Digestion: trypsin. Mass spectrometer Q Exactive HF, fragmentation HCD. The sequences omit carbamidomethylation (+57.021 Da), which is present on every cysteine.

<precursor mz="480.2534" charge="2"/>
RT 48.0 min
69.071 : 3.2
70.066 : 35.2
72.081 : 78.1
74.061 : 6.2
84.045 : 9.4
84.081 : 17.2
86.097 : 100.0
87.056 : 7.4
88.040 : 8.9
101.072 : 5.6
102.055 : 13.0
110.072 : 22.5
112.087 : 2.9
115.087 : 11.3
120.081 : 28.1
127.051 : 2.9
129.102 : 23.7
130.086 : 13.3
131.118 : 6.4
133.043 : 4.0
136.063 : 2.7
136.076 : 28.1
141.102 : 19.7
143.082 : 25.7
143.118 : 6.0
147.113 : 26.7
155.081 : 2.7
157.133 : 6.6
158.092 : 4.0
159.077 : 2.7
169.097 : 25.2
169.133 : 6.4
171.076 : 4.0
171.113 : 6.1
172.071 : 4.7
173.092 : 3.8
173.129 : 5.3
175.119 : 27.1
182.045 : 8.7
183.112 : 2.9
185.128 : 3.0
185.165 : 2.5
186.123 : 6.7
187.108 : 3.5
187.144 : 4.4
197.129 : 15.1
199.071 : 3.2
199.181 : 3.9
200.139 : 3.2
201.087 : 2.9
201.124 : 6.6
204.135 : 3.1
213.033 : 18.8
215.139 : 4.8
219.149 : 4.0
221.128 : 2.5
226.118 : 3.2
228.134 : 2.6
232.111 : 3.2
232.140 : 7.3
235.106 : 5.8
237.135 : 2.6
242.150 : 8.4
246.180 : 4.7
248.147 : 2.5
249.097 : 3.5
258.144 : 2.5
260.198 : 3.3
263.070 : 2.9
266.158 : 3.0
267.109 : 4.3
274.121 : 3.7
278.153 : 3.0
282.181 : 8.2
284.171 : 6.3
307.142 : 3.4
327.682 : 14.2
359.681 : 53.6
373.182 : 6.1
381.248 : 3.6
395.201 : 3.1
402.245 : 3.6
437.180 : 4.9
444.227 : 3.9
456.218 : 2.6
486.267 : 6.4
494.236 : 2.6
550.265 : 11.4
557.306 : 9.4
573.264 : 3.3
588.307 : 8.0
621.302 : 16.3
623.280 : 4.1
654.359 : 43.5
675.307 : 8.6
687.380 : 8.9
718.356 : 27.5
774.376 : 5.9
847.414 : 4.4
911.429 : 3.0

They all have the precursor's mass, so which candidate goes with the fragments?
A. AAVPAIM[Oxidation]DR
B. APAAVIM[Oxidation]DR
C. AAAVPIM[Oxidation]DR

Option A.

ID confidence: 99%
Assigned peaks: y1 (175.119), y3 (437.180), y4 (550.265), y5 (621.302), y6 (718.356), y6++ (359.681), b2 (143.082), b3 (242.150), y1-NH3 (158.092), y3-CH4SO (373.182), y4-CH4SO (486.267), y5-CH4SO (557.306), y6-CH4SO (654.359), y6-CH4SO++ (327.682), a2 (115.087), internal PAI (282.181), internal VPAI (381.248), immonium P (70.066), immonium V (72.081), immonium L/I (86.097), immonium D (88.040), immonium R-NH3 (112.087)